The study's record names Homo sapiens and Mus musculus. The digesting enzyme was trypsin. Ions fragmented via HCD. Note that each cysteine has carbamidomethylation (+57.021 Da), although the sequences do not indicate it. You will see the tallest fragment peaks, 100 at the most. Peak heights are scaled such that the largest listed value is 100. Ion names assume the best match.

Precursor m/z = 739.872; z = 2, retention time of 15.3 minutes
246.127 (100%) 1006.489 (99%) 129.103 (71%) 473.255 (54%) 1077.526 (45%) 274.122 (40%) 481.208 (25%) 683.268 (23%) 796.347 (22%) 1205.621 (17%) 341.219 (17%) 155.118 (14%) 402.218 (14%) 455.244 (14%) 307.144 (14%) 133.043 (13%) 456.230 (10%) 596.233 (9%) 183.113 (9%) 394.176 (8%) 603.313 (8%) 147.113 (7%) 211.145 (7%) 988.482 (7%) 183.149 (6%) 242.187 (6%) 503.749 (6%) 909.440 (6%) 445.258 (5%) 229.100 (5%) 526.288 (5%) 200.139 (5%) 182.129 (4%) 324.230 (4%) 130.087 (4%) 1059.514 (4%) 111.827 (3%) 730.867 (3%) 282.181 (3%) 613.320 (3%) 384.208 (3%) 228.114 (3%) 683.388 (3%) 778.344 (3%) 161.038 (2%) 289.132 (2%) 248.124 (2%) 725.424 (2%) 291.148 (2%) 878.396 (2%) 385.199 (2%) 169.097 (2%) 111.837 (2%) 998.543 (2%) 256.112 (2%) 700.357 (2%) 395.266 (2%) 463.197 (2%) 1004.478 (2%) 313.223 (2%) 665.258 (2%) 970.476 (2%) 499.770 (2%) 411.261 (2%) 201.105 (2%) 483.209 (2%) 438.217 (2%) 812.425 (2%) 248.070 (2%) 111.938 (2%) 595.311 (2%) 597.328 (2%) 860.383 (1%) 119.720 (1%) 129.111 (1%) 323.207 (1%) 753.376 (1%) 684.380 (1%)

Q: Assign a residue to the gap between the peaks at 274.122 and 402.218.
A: The gap amounts to 128.096; the matching residue is lysine (K) at residue mass 128.095.

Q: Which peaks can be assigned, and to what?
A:
- y1, 147.113
- y2, 307.144
- y3, 394.176
- y4, 481.208
- y5, 596.233
- y6, 683.268
- y7, 796.347
- y8, 909.440
- y9, 1006.489
- y9 2+, 503.749
- y10, 1077.526
- y11, 1205.621
- y11 2+, 603.313
- b2, 274.122
- b3, 402.218
- b4, 473.255
- b6, 683.388
- b9, 998.543
- b9 2+, 499.770
- y1-H2O, 129.103
- y1-NH3, 130.087
- y2-H2O, 289.132
- y4-H2O, 463.197
- y6-H2O, 665.258
- y7-H2O, 778.344
- y9-H2O, 988.482
- y10-H2O, 1059.514
- b2-H2O, 256.112
- b3-H2O, 384.208
- b4-H2O, 455.244
- b4-NH3, 456.230
- a1, 133.043
- a2, 246.127
- a4, 445.258
- prec-H2O 2+, 730.867
- internal AP, 169.097
- internal PI-CO, 183.149
- internal KA, 200.139
- internal PI, 211.145
- internal LK, 242.187
- internal SC, 248.070
- internal API, 282.181
- internal LKA, 313.223
- internal PIL, 324.230
- internal APIL, 395.266
- internal PILS, 411.261
- internal PILSD, 526.288
- internal PILSDS, 613.320

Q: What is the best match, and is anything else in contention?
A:
1) CLKAPILSDSSCK: 0.99

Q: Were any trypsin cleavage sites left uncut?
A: Yes, 1: after K3.

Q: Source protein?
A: Serine protease 1 (PRSS1, P00760, Bos taurus), residues 160 to 172.

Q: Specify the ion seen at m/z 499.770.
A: Ion b9 2+ is the peak at m/z 499.770: the first 9 residues (CLKAPILSD), charge 2+.

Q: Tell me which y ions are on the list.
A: y1, y2, y3, y4, y5, y6, y7, y8, y9, y10 and y11.